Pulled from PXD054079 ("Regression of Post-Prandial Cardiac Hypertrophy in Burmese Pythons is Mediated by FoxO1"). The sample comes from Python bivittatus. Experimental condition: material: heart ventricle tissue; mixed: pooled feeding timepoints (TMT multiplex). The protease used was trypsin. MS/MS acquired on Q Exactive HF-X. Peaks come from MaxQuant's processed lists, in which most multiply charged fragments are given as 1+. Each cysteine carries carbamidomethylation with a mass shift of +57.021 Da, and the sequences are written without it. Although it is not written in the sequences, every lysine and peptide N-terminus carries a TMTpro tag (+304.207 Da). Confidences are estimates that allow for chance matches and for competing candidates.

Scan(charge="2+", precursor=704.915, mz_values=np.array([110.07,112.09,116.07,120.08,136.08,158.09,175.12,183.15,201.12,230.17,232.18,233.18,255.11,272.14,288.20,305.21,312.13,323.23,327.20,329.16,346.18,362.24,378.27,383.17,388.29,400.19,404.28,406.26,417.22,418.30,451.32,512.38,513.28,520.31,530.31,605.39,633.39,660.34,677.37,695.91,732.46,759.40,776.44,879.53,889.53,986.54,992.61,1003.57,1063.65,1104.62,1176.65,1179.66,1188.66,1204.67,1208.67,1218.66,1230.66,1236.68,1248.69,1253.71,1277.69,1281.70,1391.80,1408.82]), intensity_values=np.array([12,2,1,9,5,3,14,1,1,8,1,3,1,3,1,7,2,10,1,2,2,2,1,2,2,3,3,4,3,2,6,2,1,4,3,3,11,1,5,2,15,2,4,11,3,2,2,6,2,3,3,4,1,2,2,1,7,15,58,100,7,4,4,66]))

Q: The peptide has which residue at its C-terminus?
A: Arginine, written R.

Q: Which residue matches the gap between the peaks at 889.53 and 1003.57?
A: Here the gap is 114.04, a match for asparagine (N) with its residue mass of 114.04.

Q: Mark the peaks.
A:
175.12,y1
346.18,y3
417.22,y4
530.31,y5
677.37,y6
776.44,y7
889.53,y8
1003.57,y9
406.26,b1
520.31,b2
633.39,b3
732.46,b4
879.53,b5
992.61,b6
1063.65,b7
158.09,y1-NH3
272.14,y2-NH3
329.16,y3-NH3
400.19,y4-NH3
513.28,y5-NH3
660.34,y6-NH3
986.54,y9-NH3
378.27,a1
605.39,a3
695.91,parent-H2O++
1408.82,parent
327.20,internal NLV
112.09,R-NH3 immonium
120.08,F immonium
305.21,tag ion

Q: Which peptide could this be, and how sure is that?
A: TNLVFLAGNR
Confidence: 0.99

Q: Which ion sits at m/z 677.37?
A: m/z 677.37 is assigned as y6, that is, the last 6 residues (FLAGNR), charge 1+.

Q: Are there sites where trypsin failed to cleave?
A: Missed sites: 0.

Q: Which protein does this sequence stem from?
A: Alanyl-tRNA editing protein Aarsd1 isoform X1 (AARSD1, A0A9F2PME3), residues 235 to 244.

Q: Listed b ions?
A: b1, b2, b3, b4, b5, b6 and b7.